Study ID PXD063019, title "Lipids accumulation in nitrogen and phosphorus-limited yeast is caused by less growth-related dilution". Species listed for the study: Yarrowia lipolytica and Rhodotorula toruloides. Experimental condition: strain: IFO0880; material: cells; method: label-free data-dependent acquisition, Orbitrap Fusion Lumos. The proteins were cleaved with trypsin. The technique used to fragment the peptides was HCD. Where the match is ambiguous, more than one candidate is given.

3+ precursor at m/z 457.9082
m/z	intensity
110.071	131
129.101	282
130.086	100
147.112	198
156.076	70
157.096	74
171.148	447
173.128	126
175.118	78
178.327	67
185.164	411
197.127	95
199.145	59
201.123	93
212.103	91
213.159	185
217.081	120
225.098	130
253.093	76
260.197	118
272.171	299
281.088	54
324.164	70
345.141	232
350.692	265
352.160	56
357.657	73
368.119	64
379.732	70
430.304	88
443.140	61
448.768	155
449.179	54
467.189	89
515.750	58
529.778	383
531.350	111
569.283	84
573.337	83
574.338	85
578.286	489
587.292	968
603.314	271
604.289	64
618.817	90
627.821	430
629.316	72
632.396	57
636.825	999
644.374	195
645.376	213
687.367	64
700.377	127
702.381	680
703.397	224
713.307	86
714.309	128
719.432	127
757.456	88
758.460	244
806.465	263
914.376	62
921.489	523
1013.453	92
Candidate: VVDHDSSTTGLIK
P(correct): 0.99
Calculated mass: 1370.7042 Da
Precursor mass error: -1.0 ppm
Explained intensity: 52%
Cleavages seen: 11 of 12
Measured neutral mass: 1370.703 Da
Fragment annotation: 147.11 [y1], 260.20 [y2], 430.30 [y4], 531.35 [y5], 632.40 [y6], 719.43 [y7], 806.47 [y8], 921.49 [y9], 529.78 [y10++], 587.29 [y11++], 636.83 [y12++], 199.15 [b2], 129.10 [y1-H2O], 130.09 [y1-NH3], 578.29 [y11-H2O++], 627.82 [y12-H2O++], 171.15 [a2], 225.10 [int(DH-CO)], 253.09 [int(DH)], 352.16 [int(VDH)], 368.12 [int(DHD)], 467.19 [int(VDHD)], 110.07 [immonium H]